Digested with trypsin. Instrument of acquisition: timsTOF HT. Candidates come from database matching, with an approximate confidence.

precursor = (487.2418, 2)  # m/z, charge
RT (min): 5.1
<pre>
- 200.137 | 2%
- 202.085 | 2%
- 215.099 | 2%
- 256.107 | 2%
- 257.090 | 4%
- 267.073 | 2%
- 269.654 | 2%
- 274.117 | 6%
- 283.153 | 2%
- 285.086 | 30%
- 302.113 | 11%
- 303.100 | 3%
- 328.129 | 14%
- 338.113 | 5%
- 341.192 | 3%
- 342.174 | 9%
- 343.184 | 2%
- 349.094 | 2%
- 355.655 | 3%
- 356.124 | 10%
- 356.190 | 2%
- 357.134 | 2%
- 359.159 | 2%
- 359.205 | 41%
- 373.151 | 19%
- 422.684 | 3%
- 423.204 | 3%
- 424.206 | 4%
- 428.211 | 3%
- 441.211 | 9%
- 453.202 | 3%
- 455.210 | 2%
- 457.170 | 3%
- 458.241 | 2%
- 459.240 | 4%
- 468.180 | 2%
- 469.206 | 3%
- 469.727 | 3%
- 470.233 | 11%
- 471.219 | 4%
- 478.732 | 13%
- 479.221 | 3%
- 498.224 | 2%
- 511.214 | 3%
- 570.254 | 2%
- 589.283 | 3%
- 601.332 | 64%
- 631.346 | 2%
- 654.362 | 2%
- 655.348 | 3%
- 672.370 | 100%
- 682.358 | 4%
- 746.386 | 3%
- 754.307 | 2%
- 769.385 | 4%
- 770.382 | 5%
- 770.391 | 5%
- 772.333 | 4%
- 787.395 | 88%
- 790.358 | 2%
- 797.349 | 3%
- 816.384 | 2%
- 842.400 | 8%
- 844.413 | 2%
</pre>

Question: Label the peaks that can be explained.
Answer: 359.205 is y3 +PSR, 601.332 is y5 +IE, 672.370 is y6 +A, 787.395 is y7 +D, 302.113 is b2 +WD, 373.151 is b3 +A, 341.192 is y3-H2O, 342.174 is y3-NH3, 470.233 is y4-H2O, 471.219 is y4-NH3, 654.362 is y6-H2O, 655.348 is y6-NH3, 769.385 is y7-H2O, 274.117 is a2, 478.732 is prec-NH3++

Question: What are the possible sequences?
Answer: WDAIEPSR (very strong, 98%)

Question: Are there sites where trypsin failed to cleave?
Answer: It has none.